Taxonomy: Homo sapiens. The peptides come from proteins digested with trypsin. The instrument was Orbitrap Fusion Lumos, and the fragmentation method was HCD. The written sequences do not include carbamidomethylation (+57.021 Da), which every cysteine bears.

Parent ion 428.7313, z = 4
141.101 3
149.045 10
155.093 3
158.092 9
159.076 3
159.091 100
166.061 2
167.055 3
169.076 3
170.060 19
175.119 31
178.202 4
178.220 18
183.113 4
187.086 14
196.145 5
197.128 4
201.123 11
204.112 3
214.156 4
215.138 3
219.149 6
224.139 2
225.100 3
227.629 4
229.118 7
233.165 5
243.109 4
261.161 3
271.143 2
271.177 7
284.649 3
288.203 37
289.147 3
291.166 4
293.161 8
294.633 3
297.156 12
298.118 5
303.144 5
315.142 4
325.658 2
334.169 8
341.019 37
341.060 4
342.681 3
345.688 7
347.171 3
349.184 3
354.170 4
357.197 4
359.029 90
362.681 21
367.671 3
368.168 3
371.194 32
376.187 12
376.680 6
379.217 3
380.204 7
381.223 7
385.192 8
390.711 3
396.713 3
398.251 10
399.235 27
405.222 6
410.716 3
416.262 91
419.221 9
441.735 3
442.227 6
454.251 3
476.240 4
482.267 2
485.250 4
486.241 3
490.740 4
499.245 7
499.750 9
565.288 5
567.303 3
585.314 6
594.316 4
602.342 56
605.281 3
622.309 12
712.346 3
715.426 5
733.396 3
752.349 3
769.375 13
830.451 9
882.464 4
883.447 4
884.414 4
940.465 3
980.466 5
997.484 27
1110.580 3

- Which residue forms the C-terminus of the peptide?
  Arginine, R.

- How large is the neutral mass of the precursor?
  A neutral mass of 1710.896 Da follows from (m/z − 1.00728) × 4.

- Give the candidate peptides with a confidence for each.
  HK(gg)NQFLDIWQLR
Certainty: 99%

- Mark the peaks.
  158.092 y1-NH3
159.091 W immonium
175.119 y1
201.123 int. LD-CO
229.118 int. LD
233.165 int. FL-CO
243.109 int. NQ
261.161 int. FL
271.177 y2-NH3
288.203 y2
293.161 y4-NH3++
303.144 b4-NH3++
376.187 b5-H2O++
376.680 b5-NH3++
380.204 b2
385.192 b5++
398.251 y3-H2O
399.235 y3-NH3
416.262 y3
441.735 b6++
476.240 b3-H2O
485.250 int. K(gg)NQ
490.740 b7-NH3++
499.245 b7++
585.314 y4-NH3
594.316 a4
602.342 y4
605.281 b4-NH3
622.309 b4
715.426 y5
752.349 b5-NH3
769.375 b5
830.451 y6
882.464 b6
980.466 b7-NH3
997.484 b7
1110.580 b8

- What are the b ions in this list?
  b2, b4, b5, b6, b7 and b8.

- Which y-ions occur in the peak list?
  y1, y2, y3, y4, y5 and y6.